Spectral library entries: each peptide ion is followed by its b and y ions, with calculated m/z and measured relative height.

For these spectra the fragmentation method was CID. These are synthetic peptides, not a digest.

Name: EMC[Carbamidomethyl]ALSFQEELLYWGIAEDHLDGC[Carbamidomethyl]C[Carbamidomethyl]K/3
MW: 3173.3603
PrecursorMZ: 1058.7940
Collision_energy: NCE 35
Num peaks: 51
307.143 1 y2
421.121 1 b3
445.186 1 y7++
467.174 1 y3
492.158 1 b4
502.700 1 y8++
524.196 2 y4
567.221 1 y9++
602.740 1 y10++
605.242 2 b5
639.223 1 y5
659.282 1 y11++
687.792 2 y12++
692.274 1 b6
752.307 1 y6
780.832 4 y13++
839.343 1 b7
862.364 5 y14++
889.365 2 y7
918.906 4 y15++
967.401 1 b8
975.448 2 y16++
1004.392 1 y8
1039.969 6 y17++
1096.444 1 b9
1104.490 10 y18++
1133.435 1 y9
1168.520 14 y19++
1204.472 1 y10
1225.486 1 b10
1242.054 31 y20++
1268.580 1 b21++
1285.570 100 y21++
1317.556 1 y11
1338.570 1 b11
1342.112 28 y22++
1354.604 1 b23++
1374.578 1 y12
1377.630 13 y23++
1434.619 1 b24++
1451.655 1 b12
1457.646 7 y24++
1514.635 1 b25++
1560.657 1 y13
1614.718 1 b13
1723.720 1 y14
1800.797 1 b14
1836.804 1 y15
1857.819 1 b15
1949.888 1 y16
1970.903 1 b16

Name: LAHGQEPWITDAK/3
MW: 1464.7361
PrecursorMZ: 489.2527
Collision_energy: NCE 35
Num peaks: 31
147.113 2 y1
167.092 1 y3++
185.128 3 b2
190.108 1 b4++
218.150 21 y2
254.137 1 b5++
274.158 7 y5++
318.659 14 b6++
322.187 2 b3
333.177 6 y3
367.185 32 b7++
367.198 32 y6++
379.209 1 b4
415.724 100 y7++
434.225 50 y4
460.225 92 b8++
480.245 40 y8++
507.267 9 b5
516.767 34 b9++
547.309 72 y5
567.291 10 b10++
624.804 26 b11++
636.310 49 b6
641.315 3 y11++
660.323 5 b12++
676.833 2 y12++
733.363 21 b7
733.388 21 y6
830.441 18 y7
919.442 13 b8
1032.526 1 b9

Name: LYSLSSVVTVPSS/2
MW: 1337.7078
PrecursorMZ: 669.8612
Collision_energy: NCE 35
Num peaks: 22
193.082 1 y2
277.155 1 b2
290.135 88 y3
364.187 1 b3
389.203 16 y4
477.271 1 b4
490.251 20 y5
564.303 4 b5
589.319 50 y6
651.335 13 b6
688.388 3 y7
750.403 30 b7
775.420 3 y8
849.472 36 b8
862.452 3 y9
950.519 19 b9
975.536 1 y10
1049.588 100 b10
1062.568 1 y11
1146.641 1 b11
1225.631 1 y12
1233.672 1 b12

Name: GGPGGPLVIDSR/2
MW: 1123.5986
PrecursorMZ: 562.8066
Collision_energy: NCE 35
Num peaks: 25
175.119 1 y1
212.103 2 b3
262.151 25 y2
269.124 5 b4
326.146 19 b5
351.711 1 y6++
377.178 10 y3
400.237 2 y7++
423.199 1 b6
428.748 1 y8++
457.259 1 y9++
490.262 29 y4
505.785 100 y10++
534.296 2 y11++
536.283 5 b7
589.330 9 y5
635.351 17 b8
702.414 2 y6
748.435 7 b9
799.467 44 y7
856.489 15 y8
863.462 18 b10
913.510 6 y9
950.494 1 b11
1010.563 1 y10

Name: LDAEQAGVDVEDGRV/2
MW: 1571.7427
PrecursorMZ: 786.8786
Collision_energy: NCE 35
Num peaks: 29
229.118 2 b2
274.187 2 y2
300.155 7 b3
331.209 25 y3
395.190 1 y7++
429.198 10 b4
446.236 44 y4
473.235 1 y9++
557.257 21 b5
575.278 38 y5
628.294 30 b6
637.305 5 y12++
672.823 14 y13++
674.347 39 y6
685.315 11 b7
728.339 33 b14++
730.337 7 y14++
789.374 2 y7
888.442 15 y8
899.411 20 b9
945.464 100 y9
998.479 20 b10
1016.501 54 y10
1127.521 32 b11
1144.559 17 y11
1242.548 7 b12
1273.602 2 y12
1299.570 2 b13
1344.639 2 y13

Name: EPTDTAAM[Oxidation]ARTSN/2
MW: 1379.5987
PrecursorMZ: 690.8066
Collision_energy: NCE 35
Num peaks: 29
220.093 4 y2
227.103 1 b2
321.140 12 y3
328.150 1 b3
348.161 1 y6++
383.679 1 y7++
419.198 1 y8++
443.177 2 b4
469.722 2 y9++
477.242 62 y4
527.235 15 y10++
544.225 2 b5
548.279 79 y5
577.759 14 y11++
581.264 3 b11++
615.262 12 b6
624.780 12 b12++
626.285 3 y12++
695.314 28 y6
766.351 100 y7
833.335 5 b8
837.388 61 y8
904.372 4 b9
938.436 24 y9
1053.463 9 y10
1060.473 6 b10
1154.511 3 y11
1161.521 2 b11
1248.552 1 b12

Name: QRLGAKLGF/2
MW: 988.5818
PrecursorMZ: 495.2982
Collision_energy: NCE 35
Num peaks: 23
166.086 15 y1
223.108 21 y2
228.140 1 b4++
232.647 1 y4++
268.166 9 y5++
285.167 9 b2
327.706 5 b6++
336.192 14 y3
353.218 2 y7++
384.248 100 b7++
398.251 14 b3
412.759 69 b8++
431.269 2 y8++
455.272 4 b4
464.287 19 y4
526.310 20 b5
535.324 2 y5
592.345 5 y6
654.405 74 b6
705.429 12 y7
767.489 15 b7
824.510 5 b8
861.531 1 y8

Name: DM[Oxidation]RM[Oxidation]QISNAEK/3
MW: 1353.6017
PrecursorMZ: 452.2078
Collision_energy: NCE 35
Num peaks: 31
147.113 1 y1
174.100 1 y3++
210.089 1 b3++
231.121 1 y4++
263.070 3 b2
274.637 3 y5++
276.155 1 y2
283.607 5 b4++
331.179 2 y6++
347.636 23 b5++
395.209 1 y7++
404.178 35 b6++
419.171 12 b3
447.694 1 b7++
461.235 7 y4
468.726 2 y8++
504.716 1 b8++
540.234 2 b9++
546.777 27 y9++
548.267 100 y5
566.206 3 b4
604.755 4 b10++
620.295 1 y10++
661.352 15 y6
694.265 10 b5
789.410 3 y7
807.349 1 b6
894.381 1 b7
936.445 1 y8
1008.424 1 b8
1079.461 1 b9

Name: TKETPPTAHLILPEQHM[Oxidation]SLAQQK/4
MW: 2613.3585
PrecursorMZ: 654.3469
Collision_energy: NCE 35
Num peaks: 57
202.119 1 y3++
230.150 34 b2
275.171 3 y2
294.179 1 y5++
320.164 1 y8+++
359.193 23 b3
359.529 23 b10+++
378.200 1 b7++
403.230 4 y3
411.213 2 y7++
413.719 2 b8++
460.240 28 b4
474.267 11 y4
479.742 28 y8++
482.248 23 b9++
510.284 1 b14+++
538.790 45 b10++
543.772 26 y9++
552.970 2 b15+++
557.293 3 b5
587.351 9 y5
595.332 29 b11++
596.986 33 y15+++
598.656 23 b16+++
608.293 5 y10++
651.874 1 b12++
674.383 24 y6
676.679 3 b18+++
700.401 1 b13++
713.361 75 y12++
714.373 14 b19+++
738.053 29 b20+++
755.393 8 b7
764.922 67 b14++
769.903 100 y13++
821.419 23 y7
823.425 4 b22+++
826.430 70 b8
826.445 70 y14++
828.951 12 b15++
894.975 22 y15++
930.493 5 y16++
958.477 8 y8
963.489 4 b9
1029.544 20 y18++
1071.057 1 b19++
1078.070 17 y19++
1086.536 1 y9
1106.575 1 b20++
1128.594 1 y20++
1189.658 3 b11
1215.579 1 y10
1234.634 1 b22++
1302.742 3 b12
1312.631 6 y11
1425.715 1 y12
1538.800 1 y13